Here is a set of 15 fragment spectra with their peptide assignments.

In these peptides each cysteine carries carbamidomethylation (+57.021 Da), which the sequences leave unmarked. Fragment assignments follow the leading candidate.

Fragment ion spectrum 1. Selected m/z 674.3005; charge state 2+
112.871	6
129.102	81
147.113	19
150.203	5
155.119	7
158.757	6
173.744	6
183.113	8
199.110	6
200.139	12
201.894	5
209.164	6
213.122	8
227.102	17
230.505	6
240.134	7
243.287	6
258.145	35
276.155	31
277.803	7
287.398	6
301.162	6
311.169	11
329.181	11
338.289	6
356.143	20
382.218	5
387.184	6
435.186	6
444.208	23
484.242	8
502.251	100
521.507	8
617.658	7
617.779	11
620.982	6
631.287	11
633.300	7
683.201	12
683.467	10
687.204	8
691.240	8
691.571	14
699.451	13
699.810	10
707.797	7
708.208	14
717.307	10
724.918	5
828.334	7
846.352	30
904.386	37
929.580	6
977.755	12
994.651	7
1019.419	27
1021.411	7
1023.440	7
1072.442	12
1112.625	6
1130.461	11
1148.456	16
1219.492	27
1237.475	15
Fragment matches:
129.102  y1-H2O
147.113  y1
183.113  b2-NH3
200.139  b2
227.102  internal-EP
258.145  y2-H2O
276.155  y2
311.169  b3-H2O
329.181  b3
356.143  internal-EEP
387.184  y3-H2O
444.208  b4
484.242  y4-H2O
502.251  y4
631.287  y5
717.307  b7
828.334  b8-H2O
846.352  b8
904.386  y8
1019.419  y9
1072.442  b10
1130.461  y10-H2O
1148.456  y10
1219.492  y11
Plausible peptides:
- KAEN(deam)GSEEPEEK: firm, 99%
Bond coverage: 8 of 11
Neutral mass: 1346.586 Da

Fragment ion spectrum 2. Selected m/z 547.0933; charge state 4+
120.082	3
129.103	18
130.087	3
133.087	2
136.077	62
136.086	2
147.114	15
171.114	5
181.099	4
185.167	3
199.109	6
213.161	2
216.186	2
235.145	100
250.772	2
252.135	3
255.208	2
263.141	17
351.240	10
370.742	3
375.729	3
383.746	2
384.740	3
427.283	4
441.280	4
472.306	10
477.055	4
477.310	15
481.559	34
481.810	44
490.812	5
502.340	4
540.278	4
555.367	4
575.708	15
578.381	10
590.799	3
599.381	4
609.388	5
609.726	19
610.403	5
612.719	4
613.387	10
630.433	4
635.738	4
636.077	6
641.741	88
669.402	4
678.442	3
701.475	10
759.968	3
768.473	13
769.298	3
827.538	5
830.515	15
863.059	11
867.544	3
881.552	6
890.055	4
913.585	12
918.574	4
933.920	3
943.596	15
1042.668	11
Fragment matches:
129.103  y1-H2O
130.087  y1-NH3
136.077  immonium Y
147.114  y1
171.114  internal-PT-CO
181.099  internal-PT-H2O
185.167  internal-VI-CO
199.109  internal-PT
213.161  internal-VI
235.145  a2
263.141  b2
351.240  y6++
472.306  y8++
481.559  y18++++
481.810  y18++++ isotope
502.340  y4
575.708  y16+++
578.381  y10++
609.388  y17+++
630.433  y5
641.741  y18+++
678.442  y12++
701.475  y6
827.538  y15++
830.515  y7
863.059  y16++
913.585  y17++
943.596  y8
1042.668  y9
Plausible peptides:
- YVPTAGKLTVIVLEAKNLKK: firm, 99%
Bond coverage: 13 of 19
Neutral mass: 2184.344 Da

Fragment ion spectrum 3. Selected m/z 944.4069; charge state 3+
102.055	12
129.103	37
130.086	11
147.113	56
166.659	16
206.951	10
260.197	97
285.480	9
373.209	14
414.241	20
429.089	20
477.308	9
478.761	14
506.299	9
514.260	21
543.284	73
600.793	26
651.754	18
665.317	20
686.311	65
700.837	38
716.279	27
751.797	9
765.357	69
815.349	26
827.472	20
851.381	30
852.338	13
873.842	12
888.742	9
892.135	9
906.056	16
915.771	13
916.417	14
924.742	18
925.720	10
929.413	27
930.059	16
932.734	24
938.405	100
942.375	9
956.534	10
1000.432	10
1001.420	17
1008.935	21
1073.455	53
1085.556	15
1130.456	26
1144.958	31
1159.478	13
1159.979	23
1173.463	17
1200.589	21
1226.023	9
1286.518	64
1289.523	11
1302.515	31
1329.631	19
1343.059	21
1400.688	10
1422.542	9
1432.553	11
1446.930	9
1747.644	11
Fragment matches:
102.055  immonium E
129.103  y1-H2O
130.086  y1-NH3
147.113  y1
260.197  y2
414.241  y7++
478.761  y8++
514.260  b4
543.284  y9++
600.793  y10++
651.754  b12++
665.317  y11++
686.311  b6
700.837  y12++
716.279  b13++
751.797  b14++
765.357  y13++
815.349  b7
827.472  y7
851.381  y15++
873.842  b16++
938.405  precursor-H2O+++
1000.432  y18-NH3++
1001.420  b9
1008.935  y18++
1073.455  y19++
1085.556  y9
1130.456  b10
1144.958  b20++
1159.478  y21++
1159.979  y21++ isotope
1173.463  b21++
1200.589  y10
1286.518  b23++
1302.515  b12
1329.631  y11
1343.059  b24++
Plausible peptides:
- VREEGDEEGEGDEAEDEEQRGPELK: firm, 99%
Bond coverage: 16 of 24
Neutral mass: 2830.199 Da

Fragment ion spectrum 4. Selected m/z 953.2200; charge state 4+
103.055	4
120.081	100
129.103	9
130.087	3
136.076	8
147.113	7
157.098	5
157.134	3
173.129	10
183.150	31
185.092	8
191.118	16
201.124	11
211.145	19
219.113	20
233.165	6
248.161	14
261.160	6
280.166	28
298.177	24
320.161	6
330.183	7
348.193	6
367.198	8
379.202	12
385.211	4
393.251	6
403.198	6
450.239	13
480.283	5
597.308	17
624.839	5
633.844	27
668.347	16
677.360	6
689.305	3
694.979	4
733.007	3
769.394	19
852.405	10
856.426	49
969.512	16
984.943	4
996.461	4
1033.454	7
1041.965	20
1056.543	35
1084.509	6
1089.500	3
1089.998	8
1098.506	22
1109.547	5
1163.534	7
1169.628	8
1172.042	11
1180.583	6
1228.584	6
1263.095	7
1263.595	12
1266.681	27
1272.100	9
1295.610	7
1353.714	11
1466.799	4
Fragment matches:
120.081  immonium F
129.103  y1-H2O
130.087  y1-NH3
136.076  immonium Y
147.113  y1
157.098  internal-SP-CO
173.129  internal-LS-CO
183.150  internal-PL-CO
185.092  internal-SP
191.118  a2
201.124  internal-LS
211.145  internal-PL
219.113  b2
233.165  internal-IF-CO
248.161  y2
261.160  internal-IF
280.166  internal-LSP-H2O
298.177  internal-LSP
320.161  b3
330.183  internal-FLS-H2O
348.193  internal-FLS
379.202  y3
385.211  internal-SPLS
403.198  b4-H2O
450.239  y4
597.308  y5
624.839  y12-H2O++
633.844  y12++
668.347  y6
677.360  y13++
694.979  b18+++
769.394  y7
856.426  y8
969.512  y9
984.943  b17++
996.461  b8
1033.454  b18-NH3++
1041.965  b18++
1056.543  y10
1089.500  b19-H2O++
1089.998  b19-NH3++
1098.506  b19++
1109.547  b9
1169.628  y11
1172.042  b20++
1180.583  b10
1228.584  b21++
1263.095  b22-H2O++
1263.595  b22-NH3++
1266.681  y12
1272.100  b22++
1295.610  b11
1353.714  y13
1466.799  y14
Plausible peptides:
- FATTFYQHLADSKNDNDNIFLSPLSISTAFAMTK picked at isotope +1: good, 90%
Bond coverage: 23 of 33
Neutral mass: 3808.851 Da (M+1 peak)

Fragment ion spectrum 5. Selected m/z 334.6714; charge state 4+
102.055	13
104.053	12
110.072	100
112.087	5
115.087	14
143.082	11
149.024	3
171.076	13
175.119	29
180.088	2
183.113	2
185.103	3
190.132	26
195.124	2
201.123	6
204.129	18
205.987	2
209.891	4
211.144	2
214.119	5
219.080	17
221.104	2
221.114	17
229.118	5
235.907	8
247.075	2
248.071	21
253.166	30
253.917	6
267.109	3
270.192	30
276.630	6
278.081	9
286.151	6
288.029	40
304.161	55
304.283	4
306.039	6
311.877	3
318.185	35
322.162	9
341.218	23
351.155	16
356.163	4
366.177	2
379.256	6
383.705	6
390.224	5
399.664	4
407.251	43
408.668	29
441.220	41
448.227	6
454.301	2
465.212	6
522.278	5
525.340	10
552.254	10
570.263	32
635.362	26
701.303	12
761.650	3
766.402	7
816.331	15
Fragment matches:
102.055  immonium E
104.053  immonium M
110.072  immonium H
112.087  immonium R-NH3
175.119  y1
195.124  b3-H2O++
201.123  internal-LD-CO
204.129  b3++
219.080  internal-DM-CO
221.114  y3++
229.118  internal-LD
247.075  internal-DM
253.166  b2-NH3
267.109  internal-EH
270.192  b2
276.630  y4-H2O++
286.151  y2-H2O
304.161  y2
318.185  b5++
351.155  y5++
356.163  y8+++
366.177  internal-HLD
379.256  a3
383.705  b6++
390.224  b3-NH3
399.664  y6-H2O++
407.251  b3
408.668  y6++
441.220  y3
448.227  b7++
465.212  y7++
522.278  internal-RHLD
552.254  y4-H2O
570.263  y4
635.362  b5
701.303  y5
766.402  b6
816.331  y6
Plausible peptides:
- LRHLDMEHER: firm, 99%
Bond coverage: 8 of 9
Neutral mass: 1334.656 Da

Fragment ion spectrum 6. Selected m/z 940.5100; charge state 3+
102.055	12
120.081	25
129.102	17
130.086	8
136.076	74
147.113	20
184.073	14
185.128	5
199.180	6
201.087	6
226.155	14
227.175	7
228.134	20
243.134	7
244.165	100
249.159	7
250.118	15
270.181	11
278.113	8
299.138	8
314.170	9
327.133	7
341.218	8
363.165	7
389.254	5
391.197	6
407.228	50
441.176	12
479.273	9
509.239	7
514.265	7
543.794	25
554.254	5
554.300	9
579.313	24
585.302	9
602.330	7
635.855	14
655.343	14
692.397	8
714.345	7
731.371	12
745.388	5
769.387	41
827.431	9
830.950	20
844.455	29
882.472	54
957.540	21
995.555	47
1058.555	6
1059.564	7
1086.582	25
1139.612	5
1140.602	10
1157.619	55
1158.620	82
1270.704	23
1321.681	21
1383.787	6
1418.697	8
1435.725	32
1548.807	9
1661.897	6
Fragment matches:
102.055  immonium E
120.081  immonium F
129.102  a2
130.086  y1-NH3
136.076  immonium Y
147.113  y1
185.128  internal-AL
199.180  internal-LL-CO
201.087  internal-AE
226.155  y2-H2O
227.175  internal-LL
228.134  internal-LN
243.134  internal-EL
244.165  y2
250.118  internal-NY-CO
270.181  b3
278.113  internal-NY
299.138  internal-YY-CO
314.170  internal-AEL
327.133  internal-YY
341.218  internal-LLN
363.165  internal-NTF
391.197  internal-LNY
407.228  y3
441.176  internal-NYY
509.239  internal-TFYP
514.265  b5-NH3
554.300  y4
585.302  b6-NH3
602.330  b6
655.343  y5
714.345  b7-NH3
731.371  b7
769.387  y6
827.431  b8-NH3
844.455  b8
882.472  y7
957.540  b9
995.555  y8
1086.582  b10
1139.612  b11-H2O
1140.602  b11-NH3
1157.619  b11
1158.620  y9
1270.704  b12
1321.681  y10
1383.787  b13
1418.697  y11-NH3
1435.725  y11
1548.807  y12
1661.897  y13
Plausible peptides:
- VGLFNAELLEALLNYYILNTFYPK picked at isotope +1: good, 90%
Bond coverage: 19 of 23
Neutral mass: 2818.508 Da (M+1 peak)

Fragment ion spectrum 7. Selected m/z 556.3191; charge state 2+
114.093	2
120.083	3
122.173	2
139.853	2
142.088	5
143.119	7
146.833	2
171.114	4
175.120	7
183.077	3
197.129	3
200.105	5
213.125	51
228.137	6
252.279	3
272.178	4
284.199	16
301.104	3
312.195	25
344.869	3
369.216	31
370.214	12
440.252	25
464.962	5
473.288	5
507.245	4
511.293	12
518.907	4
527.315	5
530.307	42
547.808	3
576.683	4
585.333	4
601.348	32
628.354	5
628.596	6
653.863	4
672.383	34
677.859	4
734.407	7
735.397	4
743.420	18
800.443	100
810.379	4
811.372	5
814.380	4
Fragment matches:
114.093  a1
142.088  b1
143.119  internal-AV-CO
171.114  internal-AV
175.120  y1
200.105  internal-GAA
213.125  b2
228.137  internal-AVG
284.199  a3
312.195  b3
369.216  b4
440.252  b5
473.288  y5
511.293  b6
530.307  y6
547.808  precursor-NH3++
601.348  y7
672.383  y8
743.420  y9
800.443  y10
Plausible peptides:
- (ac)-VAVGAAAGGAGLR: firm, 99%
Bond coverage: 9 of 12
Neutral mass: 1110.624 Da

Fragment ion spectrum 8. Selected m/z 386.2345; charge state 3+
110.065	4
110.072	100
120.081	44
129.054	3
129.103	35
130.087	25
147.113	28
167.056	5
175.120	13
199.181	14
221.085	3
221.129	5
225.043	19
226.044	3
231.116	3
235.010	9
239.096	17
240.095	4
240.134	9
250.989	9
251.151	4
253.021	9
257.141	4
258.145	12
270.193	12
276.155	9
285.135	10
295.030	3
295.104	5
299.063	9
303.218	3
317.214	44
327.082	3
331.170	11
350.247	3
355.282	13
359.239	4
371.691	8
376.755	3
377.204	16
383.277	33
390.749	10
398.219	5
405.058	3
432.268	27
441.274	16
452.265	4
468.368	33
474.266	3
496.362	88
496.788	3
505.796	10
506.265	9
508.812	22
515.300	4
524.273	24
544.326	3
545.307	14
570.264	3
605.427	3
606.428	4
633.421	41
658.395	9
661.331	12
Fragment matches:
110.072  immonium H
120.081  immonium F
129.103  y1-H2O
130.087  y1-NH3
147.113  y1
251.151  internal-LH
257.141  internal-HF-CO
258.145  y2-H2O
270.193  b2
276.155  y2
285.135  internal-HF
317.214  b5++
331.170  y5++
355.282  a3
377.204  y3
383.277  b3
390.749  b6++
398.219  internal-LHF
432.268  b7-H2O++
441.274  b7++
468.368  a4
496.362  b4
496.788  b8-H2O++
505.796  b8++
506.265  y4-H2O
524.273  y4
605.427  a5
633.421  b5
661.331  y5
Plausible peptides:
- RLILHFTQ(deam)K: firm, 99%
Bond coverage: 7 of 8
Neutral mass: 1155.682 Da

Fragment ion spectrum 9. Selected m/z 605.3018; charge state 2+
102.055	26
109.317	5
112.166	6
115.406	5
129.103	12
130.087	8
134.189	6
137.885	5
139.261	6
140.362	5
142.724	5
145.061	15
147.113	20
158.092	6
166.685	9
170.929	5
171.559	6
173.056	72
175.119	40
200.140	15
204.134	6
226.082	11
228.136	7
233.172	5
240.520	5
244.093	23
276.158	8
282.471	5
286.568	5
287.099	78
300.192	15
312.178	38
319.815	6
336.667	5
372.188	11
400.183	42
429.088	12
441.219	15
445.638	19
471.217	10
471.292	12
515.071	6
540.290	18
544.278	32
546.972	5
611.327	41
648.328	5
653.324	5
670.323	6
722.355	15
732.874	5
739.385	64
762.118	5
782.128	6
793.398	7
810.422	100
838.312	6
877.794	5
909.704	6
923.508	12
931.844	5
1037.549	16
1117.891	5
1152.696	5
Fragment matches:
102.055  immonium E
145.061  a1
158.092  y1-NH3
173.056  b1
175.119  y1
200.140  internal-NL-CO
228.136  internal-NL
287.099  b2
312.178  y2
372.188  a3
400.183  b3
441.219  y3
471.217  b4
540.290  y4
611.327  y5
670.323  b6
722.355  y6-NH3
739.385  y6
793.398  y7-NH3
810.422  y7
923.508  y8
1037.549  y9
Plausible peptides:
- (carb)-ENLAQAVEHR: firm, 99%
Bond coverage: 9 of 9
Neutral mass: 1208.589 Da

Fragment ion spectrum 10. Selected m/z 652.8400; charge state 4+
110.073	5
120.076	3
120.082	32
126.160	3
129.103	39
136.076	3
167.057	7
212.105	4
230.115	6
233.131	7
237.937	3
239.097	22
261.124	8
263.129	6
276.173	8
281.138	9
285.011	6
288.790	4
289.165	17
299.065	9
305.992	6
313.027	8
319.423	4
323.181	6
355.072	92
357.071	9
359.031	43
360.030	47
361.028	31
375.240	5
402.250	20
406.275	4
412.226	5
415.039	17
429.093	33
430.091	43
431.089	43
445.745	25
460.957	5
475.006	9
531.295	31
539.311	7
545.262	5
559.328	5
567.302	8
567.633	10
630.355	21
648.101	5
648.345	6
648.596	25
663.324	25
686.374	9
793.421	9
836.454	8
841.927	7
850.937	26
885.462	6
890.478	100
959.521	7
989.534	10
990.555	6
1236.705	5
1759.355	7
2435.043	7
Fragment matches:
110.073  immonium H
120.082  immonium F
136.076  immonium Y
212.105  b2-H2O
230.115  b2
289.165  y3
375.240  internal-FKV
402.250  y4
445.745  y8++
531.295  y5
559.328  y10++
630.355  y6
648.345  precursor-H2O++++
648.596  precursor-NH3++++
793.421  y7
850.937  b15-H2O++
885.462  y16++
890.478  y8
989.534  y9
Plausible peptides:
- QTLN(deam)PHFGETFAFKVPYVELGGR: good, 90%
Bond coverage: 10 of 22
Neutral mass: 2607.331 Da

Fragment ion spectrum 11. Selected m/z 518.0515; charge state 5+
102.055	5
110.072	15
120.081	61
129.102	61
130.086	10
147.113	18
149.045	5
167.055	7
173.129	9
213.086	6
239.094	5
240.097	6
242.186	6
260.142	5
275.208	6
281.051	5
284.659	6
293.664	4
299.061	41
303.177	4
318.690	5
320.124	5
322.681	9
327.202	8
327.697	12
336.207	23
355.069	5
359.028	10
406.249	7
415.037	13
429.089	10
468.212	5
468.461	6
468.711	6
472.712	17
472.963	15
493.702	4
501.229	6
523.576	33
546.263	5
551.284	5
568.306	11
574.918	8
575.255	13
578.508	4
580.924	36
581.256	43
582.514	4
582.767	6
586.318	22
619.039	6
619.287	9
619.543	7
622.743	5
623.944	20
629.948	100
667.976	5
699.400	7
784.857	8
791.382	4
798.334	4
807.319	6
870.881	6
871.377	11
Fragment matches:
102.055  immonium E
110.072  immonium H
120.081  immonium F
129.102  y1-H2O
130.086  y1-NH3
147.113  y1
242.186  b2
260.142  internal-MK
275.208  y2
284.659  b5-H2O++
293.664  b5++
320.124  internal-FGD
322.681  y5++
406.249  y3
523.576  y12+++
568.306  b5-H2O
580.924  y14+++
581.256  y14+++ isotope
586.318  b5
629.948  y15+++
699.400  b6
784.857  y12++
870.881  y14++
871.377  y14++ isotope
Plausible peptides:
- LKEQSIFGDHRDEEEETHMKK: good, 90%
Bond coverage: 9 of 20
Neutral mass: 2585.221 Da

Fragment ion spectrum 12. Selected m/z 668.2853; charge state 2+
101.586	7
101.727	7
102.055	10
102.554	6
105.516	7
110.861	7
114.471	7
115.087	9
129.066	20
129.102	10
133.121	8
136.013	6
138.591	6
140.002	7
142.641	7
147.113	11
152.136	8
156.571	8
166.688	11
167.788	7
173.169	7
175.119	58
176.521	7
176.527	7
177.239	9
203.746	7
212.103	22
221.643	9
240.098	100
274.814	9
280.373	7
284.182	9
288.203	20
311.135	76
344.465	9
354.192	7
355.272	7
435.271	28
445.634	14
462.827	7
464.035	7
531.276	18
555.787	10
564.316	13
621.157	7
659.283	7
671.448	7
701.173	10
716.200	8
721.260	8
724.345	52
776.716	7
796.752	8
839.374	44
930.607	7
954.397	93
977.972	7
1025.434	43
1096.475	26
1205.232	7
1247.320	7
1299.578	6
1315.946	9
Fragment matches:
102.055  immonium E
175.119  y1
212.103  a2
240.098  b2
288.203  y2
311.135  b3
435.271  y3
564.316  y4
659.283  precursor-H2O++
724.345  y5
839.374  y6
954.397  y7
1025.434  y8
1096.475  y9
Plausible peptides:
- (pyro)-QQAADDCEFLR: firm, 99%
Bond coverage: 9 of 10
Neutral mass: 1334.556 Da

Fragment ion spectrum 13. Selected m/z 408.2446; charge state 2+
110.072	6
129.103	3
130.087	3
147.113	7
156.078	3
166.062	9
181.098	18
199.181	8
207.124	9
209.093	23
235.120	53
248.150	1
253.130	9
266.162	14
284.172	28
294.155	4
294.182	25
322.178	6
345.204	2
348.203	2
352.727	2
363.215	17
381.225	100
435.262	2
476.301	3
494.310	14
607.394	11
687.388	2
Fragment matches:
110.072  immonium H
129.103  y1-H2O
130.087  y1-NH3
147.113  y1
181.098  a2
207.124  internal-PH-CO
209.093  b2
235.120  internal-PH
266.162  y2-H2O
284.172  y2
294.182  a3
322.178  b3
348.203  internal-LPH
352.727  y6++
363.215  y3-H2O
381.225  y3
435.262  b4
476.301  y4-H2O
494.310  y4
607.394  y5
Plausible peptides:
- (pyro)-QPLLPHK: firm, 99%
Bond coverage: 6 of 6
Neutral mass: 814.475 Da

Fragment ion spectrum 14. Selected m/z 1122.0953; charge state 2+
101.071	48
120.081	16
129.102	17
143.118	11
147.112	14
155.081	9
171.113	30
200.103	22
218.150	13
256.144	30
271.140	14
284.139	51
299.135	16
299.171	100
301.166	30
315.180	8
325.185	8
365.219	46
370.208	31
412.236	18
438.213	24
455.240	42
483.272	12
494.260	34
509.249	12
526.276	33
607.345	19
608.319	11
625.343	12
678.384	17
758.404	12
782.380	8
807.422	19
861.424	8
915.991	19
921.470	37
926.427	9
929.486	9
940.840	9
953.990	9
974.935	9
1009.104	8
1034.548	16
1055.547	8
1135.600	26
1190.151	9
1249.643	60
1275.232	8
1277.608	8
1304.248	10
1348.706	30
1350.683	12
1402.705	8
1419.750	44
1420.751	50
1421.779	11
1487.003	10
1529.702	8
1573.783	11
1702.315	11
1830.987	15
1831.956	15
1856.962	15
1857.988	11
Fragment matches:
101.071  immonium Q
120.081  immonium F
129.102  y1-H2O
143.118  a2
147.112  y1
171.113  b2
200.103  internal-AQ
218.150  y2
256.144  internal-PW-CO
271.140  internal-AQA
284.139  internal-PW
299.171  b3
365.219  y3
370.208  b4
455.240  internal-PWK(carb)
494.260  y4
526.276  internal-APWK(carb)
607.345  y5
625.343  internal-PWK(carb)AV
678.384  y6
807.422  y7
921.470  y8
1034.548  y9
1135.600  y10
1249.643  y11
1348.706  y12
1419.750  y13
1420.751  y13 isotope
1856.962  y16-NH3
Plausible peptides:
- VAQAPWK(carb)AVNTLNEALEFAK: firm, 99%
Bond coverage: 16 of 19
Neutral mass: 2242.176 Da

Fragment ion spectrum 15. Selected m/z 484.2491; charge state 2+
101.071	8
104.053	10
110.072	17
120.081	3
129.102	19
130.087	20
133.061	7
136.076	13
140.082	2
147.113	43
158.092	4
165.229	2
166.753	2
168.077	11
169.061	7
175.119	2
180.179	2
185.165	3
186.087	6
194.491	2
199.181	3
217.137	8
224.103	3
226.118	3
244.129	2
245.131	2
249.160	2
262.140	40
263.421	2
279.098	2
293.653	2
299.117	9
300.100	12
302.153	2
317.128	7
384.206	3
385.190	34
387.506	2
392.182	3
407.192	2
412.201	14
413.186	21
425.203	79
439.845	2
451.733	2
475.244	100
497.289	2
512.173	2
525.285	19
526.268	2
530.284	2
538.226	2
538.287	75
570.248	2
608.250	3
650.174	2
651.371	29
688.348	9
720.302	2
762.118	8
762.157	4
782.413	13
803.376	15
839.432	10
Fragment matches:
101.071  a1
104.053  immonium M
129.102  y1-H2O
130.087  y1-NH3
136.076  immonium Y
147.113  y1
158.092  a2
168.077  b2-H2O
169.061  b2-NH3
186.087  b2
217.137  internal-MI-CO
244.129  y2-H2O
245.131  internal-MI
262.140  y2
279.098  internal-YD
299.117  b3-H2O
300.100  b3-NH3
302.153  internal-GMI
317.128  b3
392.182  internal-IYD
407.192  y3-H2O
412.201  b4-H2O
413.186  b4-NH3
425.203  y3
475.244  precursor-H2O++
525.285  b5-H2O
526.268  b5-NH3
538.287  y4
651.371  y5
688.348  b6-H2O
782.413  y6
803.376  b7-H2O
839.432  y7
Plausible peptides:
- QGMIIYDK: firm, 99%
Bond coverage: 7 of 7
Neutral mass: 966.484 Da

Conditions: Sample from Homo sapiens. Protein cleavage by trypsin. Fragmentation was done with HCD.